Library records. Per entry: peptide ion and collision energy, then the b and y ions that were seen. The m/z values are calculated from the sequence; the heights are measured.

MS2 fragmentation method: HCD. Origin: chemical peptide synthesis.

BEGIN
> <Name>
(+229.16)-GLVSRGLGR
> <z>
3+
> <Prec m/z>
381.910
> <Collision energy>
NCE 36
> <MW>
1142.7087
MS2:
mz[175.119] = 31.0 y1
mz[232.140] = 16.0 y2
mz[279.677] = 3.0 y5(2+)
mz[287.192] = 32.0 b1
mz[323.193] = 5.0 y6(2+)
mz[345.224] = 9.0 y3
mz[371.742] = 12.0 b5(2+)
mz[372.727] = 7.0 y7(2+)
mz[400.276] = 100.0 b2
mz[402.246] = 63.0 y4
mz[429.269] = 6.0 y8(2+)
mz[456.795] = 6.0 b7(2+)
mz[485.306] = 20.0 b8(2+)
mz[499.344] = 30.0 b3
mz[586.376] = 10.0 b4
mz[645.379] = 1.0 y6
mz[744.448] = 1.0 y7
END

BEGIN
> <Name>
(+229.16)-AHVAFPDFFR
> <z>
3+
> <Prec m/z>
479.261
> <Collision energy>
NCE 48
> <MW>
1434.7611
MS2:
mz[175.119] = 30.0 y1
mz[219.637] = 30.0 b2(2+)
mz[269.171] = 5.0 b3(2+)
mz[301.207] = 84.0 b1
mz[304.690] = 2.0 b4(2+)
mz[322.187] = 5.0 y2
mz[438.266] = 100.0 b2
mz[469.256] = 21.0 y3
mz[537.335] = 8.0 b3
mz[584.283] = 6.0 y4
mz[608.372] = 3.0 b4
mz[681.336] = 5.0 y5
END

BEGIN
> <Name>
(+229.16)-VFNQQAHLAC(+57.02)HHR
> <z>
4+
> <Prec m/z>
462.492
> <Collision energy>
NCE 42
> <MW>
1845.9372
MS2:
mz[156.593] = 4.0 y2(2+)
mz[175.119] = 65.0 y1
mz[225.122] = 4.0 y3(2+)
mz[305.137] = 3.0 y4(2+)
mz[310.821] = 3.0 y7(3+)
mz[312.178] = 27.0 y2
mz[329.239] = 100.0 b1
mz[340.656] = 6.0 y5(2+)
mz[397.198] = 2.0 y6(2+)
mz[449.237] = 13.0 y3
mz[465.727] = 11.0 y7(2+)
mz[476.307] = 49.0 b2
mz[501.246] = 3.0 y8(2+)
mz[527.785] = 4.0 b7(2+)
mz[590.350] = 26.0 b3
mz[609.267] = 16.0 y4
mz[680.305] = 39.0 y5
mz[718.409] = 6.0 b4
mz[793.389] = 30.0 y6
mz[846.467] = 4.0 b5
mz[917.504] = 4.0 b6
mz[930.448] = 5.0 y7
END

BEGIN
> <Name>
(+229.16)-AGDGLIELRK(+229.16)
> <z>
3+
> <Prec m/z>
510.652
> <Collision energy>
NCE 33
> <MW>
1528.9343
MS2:
mz[266.692] = 1.0 y2(2+)
mz[301.207] = 4.0 b1
mz[323.234] = 100.0 y3(2+)
mz[358.229] = 1.0 b2
mz[376.276] = 19.0 y1
mz[387.755] = 1.0 y4(2+)
mz[444.297] = 2.0 y5(2+)
mz[473.256] = 32.0 b3
mz[500.839] = 2.0 y6(2+)
mz[529.350] = 72.0 y7(2+)
mz[530.277] = 12.0 b4
mz[577.840] = 7.0 b9(2+)
mz[615.374] = 15.0 y9(2+)
mz[643.361] = 29.0 b5
mz[756.445] = 9.0 b6
mz[885.488] = 19.0 b7
END

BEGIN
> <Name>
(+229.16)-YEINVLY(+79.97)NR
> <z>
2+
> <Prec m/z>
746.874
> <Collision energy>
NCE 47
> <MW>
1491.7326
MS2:
mz[175.119] = 100.0 y1
mz[289.162] = 6.0 y2
mz[393.234] = 53.0 b1
mz[522.276] = 37.0 b2
mz[532.192] = 4.0 y3
mz[635.360] = 14.0 b3
mz[645.276] = 4.0 y4
mz[744.344] = 2.0 y5
mz[749.403] = 30.0 b4
mz[848.472] = 7.0 b5
mz[858.387] = 1.0 y6
mz[961.556] = 1.0 b6
mz[971.471] = 1.0 y7
END